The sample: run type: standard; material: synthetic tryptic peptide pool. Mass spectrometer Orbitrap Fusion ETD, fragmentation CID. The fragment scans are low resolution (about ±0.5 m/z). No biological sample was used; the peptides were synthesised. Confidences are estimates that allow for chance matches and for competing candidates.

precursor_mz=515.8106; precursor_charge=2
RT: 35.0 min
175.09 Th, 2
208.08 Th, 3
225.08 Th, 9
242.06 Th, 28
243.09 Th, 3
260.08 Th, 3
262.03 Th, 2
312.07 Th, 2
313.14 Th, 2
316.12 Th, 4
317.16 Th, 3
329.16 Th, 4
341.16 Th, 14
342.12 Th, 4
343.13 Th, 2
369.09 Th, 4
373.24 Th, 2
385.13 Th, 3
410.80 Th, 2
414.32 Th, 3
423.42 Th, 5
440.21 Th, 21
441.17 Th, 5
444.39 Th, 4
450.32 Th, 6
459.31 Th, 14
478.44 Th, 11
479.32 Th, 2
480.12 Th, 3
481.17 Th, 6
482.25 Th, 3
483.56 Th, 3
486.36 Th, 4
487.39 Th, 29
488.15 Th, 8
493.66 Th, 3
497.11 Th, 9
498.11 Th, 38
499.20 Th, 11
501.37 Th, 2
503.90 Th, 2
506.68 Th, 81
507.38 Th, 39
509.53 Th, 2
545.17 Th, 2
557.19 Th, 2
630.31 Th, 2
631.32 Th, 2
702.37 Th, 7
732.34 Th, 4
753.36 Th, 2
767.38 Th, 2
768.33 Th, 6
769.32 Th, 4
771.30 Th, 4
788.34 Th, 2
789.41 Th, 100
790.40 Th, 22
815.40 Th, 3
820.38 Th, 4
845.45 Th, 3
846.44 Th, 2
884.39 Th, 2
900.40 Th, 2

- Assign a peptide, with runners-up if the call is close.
  1. LQSTDLILK 0.98

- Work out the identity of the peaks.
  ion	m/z
b2-NH3	225.08
b2	242.06
y2	260.08
b3-NH3	312.07
b3	329.16
y3	373.24
y8++	459.31
y4	486.36
precursor-H2O++	506.68
b5	545.17
a6	630.31
y6	702.37
b7-H2O	753.36
y7	789.41
y7 isotope	790.40
b8	884.39
y8-NH3	900.40